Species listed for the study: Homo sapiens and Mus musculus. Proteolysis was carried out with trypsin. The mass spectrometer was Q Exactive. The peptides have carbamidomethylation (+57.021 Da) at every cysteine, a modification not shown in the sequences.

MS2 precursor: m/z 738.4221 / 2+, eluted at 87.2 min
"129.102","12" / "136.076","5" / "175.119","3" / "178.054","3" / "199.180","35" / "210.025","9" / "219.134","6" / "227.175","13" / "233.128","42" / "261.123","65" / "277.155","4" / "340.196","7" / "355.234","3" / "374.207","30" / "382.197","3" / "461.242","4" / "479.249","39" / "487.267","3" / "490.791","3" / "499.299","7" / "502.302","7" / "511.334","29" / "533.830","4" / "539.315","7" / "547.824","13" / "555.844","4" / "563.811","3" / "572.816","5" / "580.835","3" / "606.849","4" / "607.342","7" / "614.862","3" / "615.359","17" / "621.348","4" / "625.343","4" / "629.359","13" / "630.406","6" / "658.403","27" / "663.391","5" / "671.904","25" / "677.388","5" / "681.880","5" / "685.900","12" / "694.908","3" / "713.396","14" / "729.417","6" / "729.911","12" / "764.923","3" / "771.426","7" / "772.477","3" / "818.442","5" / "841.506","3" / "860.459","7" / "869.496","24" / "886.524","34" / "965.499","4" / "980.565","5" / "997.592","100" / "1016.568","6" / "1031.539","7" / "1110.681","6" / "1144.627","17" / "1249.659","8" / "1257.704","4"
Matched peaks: 219.134 (y2 +LS), 382.197 (y3 +Y), 479.249 (y4 +P), 607.342 (y5 +K), 818.442 (y7 +PN), 965.499 (y8 +F), 1249.659 (y10 +QR), 625.343 (y10++), 681.880 (y11++ +L), 227.175 (b2 +LL), 355.234 (b3 +Q), 511.334 (b4 +R), 658.403 (b5 +F), 869.496 (b7 +PN), 997.592 (b8 +K), 499.299 (b8++), 547.824 (b9++ +P), 1257.704 (b10 +Y), 629.359 (b10++), 685.900 (b11++ +L), 461.242 (y4-H2O), 980.565 (b8-NH3), 490.791 (b8-NH3++), 539.315 (b9-NH3++), 677.388 (b11-NH3++), 199.180 (a2), 630.406 (a5), 841.506 (a7), 729.417 (precursor-H2O++), 729.911 (precursor-NH3++), 233.128 (int. PY-CO), 261.123 (int. PY), 277.155 (int. YL), 340.196 (int. PNK), 374.207 (int. PYL), 487.267 (int. FPNK), 502.302 (int. KPYL), 713.396 (int. PNKPYL), 136.076 (immonium Y)
Assignment: LLQRFPNKPYLS (99%)
Monoisotopic mass: 1474.8296 Da
Precursor error: +0.0 ppm
Matched intensity: 75%
Bonds covered: 10 of 11
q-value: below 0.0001
Residues whose order the peaks leave open: P6-N7